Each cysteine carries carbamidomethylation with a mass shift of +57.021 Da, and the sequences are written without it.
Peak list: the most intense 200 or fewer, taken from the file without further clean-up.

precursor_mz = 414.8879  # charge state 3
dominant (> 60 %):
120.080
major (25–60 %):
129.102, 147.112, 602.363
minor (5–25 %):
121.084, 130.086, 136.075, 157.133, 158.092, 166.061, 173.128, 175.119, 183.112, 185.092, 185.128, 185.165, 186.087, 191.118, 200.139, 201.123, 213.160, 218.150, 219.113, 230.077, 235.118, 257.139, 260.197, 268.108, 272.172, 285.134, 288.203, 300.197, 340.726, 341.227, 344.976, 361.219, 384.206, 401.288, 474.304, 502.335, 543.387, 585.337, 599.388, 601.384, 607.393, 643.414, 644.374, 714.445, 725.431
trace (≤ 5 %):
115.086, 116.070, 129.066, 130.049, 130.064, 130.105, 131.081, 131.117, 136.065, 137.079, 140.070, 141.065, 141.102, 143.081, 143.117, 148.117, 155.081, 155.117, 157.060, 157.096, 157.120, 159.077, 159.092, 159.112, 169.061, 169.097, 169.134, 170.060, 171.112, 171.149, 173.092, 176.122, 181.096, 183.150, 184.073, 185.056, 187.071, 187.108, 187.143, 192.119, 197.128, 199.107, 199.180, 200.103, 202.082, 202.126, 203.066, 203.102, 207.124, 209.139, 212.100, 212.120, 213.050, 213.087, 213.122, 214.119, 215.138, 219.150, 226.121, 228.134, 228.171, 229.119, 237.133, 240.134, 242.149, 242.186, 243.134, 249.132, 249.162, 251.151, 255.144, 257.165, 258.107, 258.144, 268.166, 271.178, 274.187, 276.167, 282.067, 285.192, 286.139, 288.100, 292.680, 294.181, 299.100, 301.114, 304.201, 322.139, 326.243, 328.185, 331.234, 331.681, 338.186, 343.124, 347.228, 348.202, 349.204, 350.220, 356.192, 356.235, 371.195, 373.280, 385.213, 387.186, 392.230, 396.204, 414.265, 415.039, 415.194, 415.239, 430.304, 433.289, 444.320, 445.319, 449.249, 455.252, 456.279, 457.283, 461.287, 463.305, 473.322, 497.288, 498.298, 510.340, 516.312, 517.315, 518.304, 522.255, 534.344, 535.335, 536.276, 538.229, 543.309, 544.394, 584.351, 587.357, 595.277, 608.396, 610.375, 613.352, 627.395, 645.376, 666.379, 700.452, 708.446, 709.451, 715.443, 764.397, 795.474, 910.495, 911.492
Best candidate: FANDSTPHLLK 99%
PTMs: none
Monoisotopic mass: 1241.6404 Da
Residues whose order the peaks leave open: F1-A2
Peak labels: 147.112 -> y1 +K | 260.197 -> y2 +L | 373.280 -> y3 +L | 187.143 -> y3++ | 510.340 -> y4 +H | 607.393 -> y5 +P | 304.201 -> y5++ | 708.446 -> y6 +T | 795.474 -> y7 +S | 910.495 -> y8 +D | 219.113 -> b2 +FA | 129.102 -> y1-H2O | 130.086 -> y1-NH3 | 242.186 -> y2-H2O | 191.118 -> a2 | 286.139 -> int STP | 301.114 -> int AND | 348.202 -> int PHL | 449.249 -> int TPHL | 461.287 -> int PHLL | 120.080 -> Imm-F | 121.084 -> Imm-F isotope | 148.117 -> y1 isotope | 192.119 -> a2 isotope | 349.204 -> int PHL isotope | 608.396 -> y5 isotope | 709.451 -> y6 isotope | 911.492 -> y8 isotope

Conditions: Experimental condition: organism: Meandrina meandrites; material: coral nubbin (tissue with skeleton). Protease for the digest: trypsin. Run on Orbitrap Fusion Lumos.